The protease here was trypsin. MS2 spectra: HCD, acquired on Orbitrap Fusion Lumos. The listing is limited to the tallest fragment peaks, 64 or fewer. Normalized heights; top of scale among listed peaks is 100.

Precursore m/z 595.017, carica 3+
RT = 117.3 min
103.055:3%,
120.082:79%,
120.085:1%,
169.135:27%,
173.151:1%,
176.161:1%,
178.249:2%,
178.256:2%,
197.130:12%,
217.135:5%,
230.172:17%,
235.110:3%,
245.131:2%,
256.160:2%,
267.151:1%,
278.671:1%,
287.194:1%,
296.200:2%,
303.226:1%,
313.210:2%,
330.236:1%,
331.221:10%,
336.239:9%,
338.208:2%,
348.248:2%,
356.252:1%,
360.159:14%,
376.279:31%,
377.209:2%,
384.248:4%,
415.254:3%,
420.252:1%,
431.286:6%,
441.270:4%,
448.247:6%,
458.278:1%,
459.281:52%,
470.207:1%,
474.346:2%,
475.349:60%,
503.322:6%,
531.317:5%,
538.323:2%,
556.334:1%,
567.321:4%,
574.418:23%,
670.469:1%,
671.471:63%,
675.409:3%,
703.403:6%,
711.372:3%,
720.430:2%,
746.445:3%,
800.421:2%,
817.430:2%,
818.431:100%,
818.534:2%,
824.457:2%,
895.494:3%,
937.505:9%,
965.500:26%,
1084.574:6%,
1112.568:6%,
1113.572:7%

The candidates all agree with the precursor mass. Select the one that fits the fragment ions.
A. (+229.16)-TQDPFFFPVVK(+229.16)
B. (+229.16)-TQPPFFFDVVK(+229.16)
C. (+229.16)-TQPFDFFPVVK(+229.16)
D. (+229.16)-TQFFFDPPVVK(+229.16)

Result: C, (+229.16)-TQPFDFFPVVK(+229.16).

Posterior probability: 99%
Labelled peaks: immonium F at 120.082; int PV-CO at 169.135; int PV at 197.130; int PF-CO at 217.135; tag ion at 230.172; int PF at 245.131; int PVV at 296.200; a1 at 303.226; b1 at 331.221; y4++ at 336.239; int PFD at 360.159; y1 at 376.279; a2 at 431.286; b2-H2O at 441.270; b2 at 459.281; y2 at 475.349; b3-H2O at 538.323; b3 at 556.334; y3 at 574.418; y4 at 671.471; a4 at 675.409; b4 at 703.403; b5-H2O at 800.421; b5 at 818.431; y5 at 818.534; a6 at 937.505; b6 at 965.500; a7 at 1084.574; b7 at 1112.568; b7 isotope at 1113.572